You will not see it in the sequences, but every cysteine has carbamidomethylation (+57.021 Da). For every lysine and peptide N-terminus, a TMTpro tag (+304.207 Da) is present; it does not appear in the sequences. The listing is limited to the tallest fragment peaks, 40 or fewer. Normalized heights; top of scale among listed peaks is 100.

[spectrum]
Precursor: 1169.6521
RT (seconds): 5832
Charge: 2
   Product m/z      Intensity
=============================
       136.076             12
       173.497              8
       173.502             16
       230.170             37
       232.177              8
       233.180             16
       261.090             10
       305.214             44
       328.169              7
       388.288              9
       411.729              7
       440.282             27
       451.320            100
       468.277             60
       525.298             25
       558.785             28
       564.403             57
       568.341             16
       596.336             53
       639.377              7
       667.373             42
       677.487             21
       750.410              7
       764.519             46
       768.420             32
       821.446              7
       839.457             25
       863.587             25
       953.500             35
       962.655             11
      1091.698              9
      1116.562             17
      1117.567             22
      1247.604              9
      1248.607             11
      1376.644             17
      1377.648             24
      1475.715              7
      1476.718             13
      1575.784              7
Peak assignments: [(451.320, "y1 +K"), (564.403, "y2 +L"), (677.487, "y3 +L"), (764.519, "y4 +S"), (863.587, "y5 +V"), (962.655, "y6 +V"), (1091.698, "y7 +E"), (468.277, "b1 +Y"), (525.298, "b2 +G"), (596.336, "b3 +A"), (667.373, "b4 +A"), (768.420, "b5 +T"), (839.457, "b6 +A"), (953.500, "b7 +N"), (1116.562, "b8 +Y"), (1247.604, "b9 +M"), (1376.644, "b10 +E"), (1475.715, "b11 +V"), (750.410, "b5-H2O"), (821.446, "b6-H2O"), (440.282, "a1"), (568.341, "a3"), (639.377, "a4"), (261.090, "ME internal"), (136.076, "immonium Y"), (305.214, "tag ion"), (1117.567, "b8 M+1"), (1248.607, "b9 M+1"), (1377.648, "b10 M+1"), (1476.718, "b11 M+1")]
Top candidate: YGAATANYMEVVSLLK, high
Theoretical neutral mass: 2337.2899 Da; Explained intensity: 85%; Bonds covered: 15 of 15; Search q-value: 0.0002; Precursor neutral mass: 2337.290 Da

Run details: The sample was prepared from Rattus norvegicus. Proteins were cut into peptides with trypsin. Measured on Orbitrap Fusion (HCD).